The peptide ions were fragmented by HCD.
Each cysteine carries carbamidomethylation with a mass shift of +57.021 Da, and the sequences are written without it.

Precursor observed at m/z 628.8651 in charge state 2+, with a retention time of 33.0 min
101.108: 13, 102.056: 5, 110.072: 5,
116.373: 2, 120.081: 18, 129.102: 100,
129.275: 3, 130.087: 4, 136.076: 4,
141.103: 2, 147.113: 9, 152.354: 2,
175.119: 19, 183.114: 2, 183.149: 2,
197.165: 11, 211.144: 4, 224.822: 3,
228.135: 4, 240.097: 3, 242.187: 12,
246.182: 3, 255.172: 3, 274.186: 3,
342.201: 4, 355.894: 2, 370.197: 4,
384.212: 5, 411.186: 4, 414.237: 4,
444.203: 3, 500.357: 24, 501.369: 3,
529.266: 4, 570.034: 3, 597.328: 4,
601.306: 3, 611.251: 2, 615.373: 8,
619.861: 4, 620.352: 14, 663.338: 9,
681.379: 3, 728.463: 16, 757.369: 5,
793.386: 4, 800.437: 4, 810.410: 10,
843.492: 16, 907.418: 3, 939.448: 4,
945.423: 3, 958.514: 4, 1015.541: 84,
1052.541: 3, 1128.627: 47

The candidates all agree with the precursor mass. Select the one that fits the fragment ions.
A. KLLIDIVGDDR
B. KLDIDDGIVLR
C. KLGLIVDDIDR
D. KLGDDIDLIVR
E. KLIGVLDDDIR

D, peptide KLGDDIDLIVR. The number of matched b and y ions is 4 for A, 6 for B, 5 for C, 13 for D and 4 for E.

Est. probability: 99%
Peak identities: 175.119 = y(1) +R | 274.186 = y(2) +V | 500.357 = y(4) +LI | 615.373 = y(5) +D | 728.463 = y(6) +I | 843.492 = y(7) +D | 958.514 = y(8) +D | 1015.541 = y(9) +G | 1128.627 = y(10) +L | 242.187 = b(2) +KL | 414.237 = b(4) +GD | 529.266 = b(5) +D | 757.369 = b(7) +ID | 101.108 = a(1) | 619.861 = p-H2O++ | 620.352 = p-NH3++ | 342.201 = internal IDL